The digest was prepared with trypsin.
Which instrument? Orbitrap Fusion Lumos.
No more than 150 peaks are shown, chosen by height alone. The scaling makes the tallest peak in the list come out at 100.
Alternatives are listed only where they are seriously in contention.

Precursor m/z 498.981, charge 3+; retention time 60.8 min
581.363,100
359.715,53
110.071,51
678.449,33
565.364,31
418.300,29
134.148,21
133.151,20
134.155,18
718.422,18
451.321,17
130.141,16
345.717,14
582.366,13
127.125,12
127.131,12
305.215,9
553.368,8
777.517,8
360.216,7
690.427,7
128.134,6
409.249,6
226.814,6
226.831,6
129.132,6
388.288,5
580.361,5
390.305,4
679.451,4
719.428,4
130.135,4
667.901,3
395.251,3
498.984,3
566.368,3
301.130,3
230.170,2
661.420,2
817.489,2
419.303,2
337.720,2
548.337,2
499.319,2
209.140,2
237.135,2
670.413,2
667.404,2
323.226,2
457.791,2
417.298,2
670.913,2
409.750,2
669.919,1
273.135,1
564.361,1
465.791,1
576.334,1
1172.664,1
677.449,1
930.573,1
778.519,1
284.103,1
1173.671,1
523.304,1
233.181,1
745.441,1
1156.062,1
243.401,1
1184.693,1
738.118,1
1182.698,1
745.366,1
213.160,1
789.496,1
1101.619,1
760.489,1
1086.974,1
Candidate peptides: {"(tmtpro)-LYHVLNK(tmtpro)": "very strong"}
Modifications: a TMTpro tag on the N-terminus and a TMTpro tag on K7
Chemical formula: C58[13C]14H117N13[15N]4O16
Monoisotopic mass: 1493.9215 Da
Explained intensity: 88%
Bond coverage: 6 of 6
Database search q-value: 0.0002
Neutral mass: 1493.921 Da
Order taken from the database: none
Peak identities: 110.071 = immonium H, 127.125 = reporter, 127.131 = reporter, 128.134 = reporter, 129.132 = reporter, 130.135 = reporter, 130.141 = reporter, 133.151 = reporter, 134.148 = reporter, 134.155 = reporter, 209.140 = internal-HV-CO, 213.160 = internal-VL, 237.135 = internal-HV, 273.135 = internal-YH-CO, 301.130 = internal-YH, 305.215 = tag ion, 359.715 = b(3)(2+), 360.216 = b(3)(2+) 13C, 390.305 = a(1), 409.249 = b(4)(2+), 409.750 = b(4)(2+) 13C, 418.300 = b(1), 419.303 = b(1) 13C, 451.321 = y(1), 457.791 = y(5)(2+), 465.791 = b(5)(2+), 498.984 = prec(3+), 499.319 = prec(3+) 13C, 548.337 = y(2)-NH3, 553.368 = a(2), 565.364 = y(2), 566.368 = y(2) 13C, 581.363 = b(2), 582.366 = b(2) 13C, 661.420 = y(3)-NH3, 678.449 = y(3), 679.451 = y(3) 13C, 690.427 = a(3), 718.422 = b(3), 719.428 = b(3) 13C, 760.489 = y(4)-NH3, 777.517 = y(4), 778.519 = y(4) 13C, 789.496 = a(4), 817.489 = b(4), 930.573 = b(5)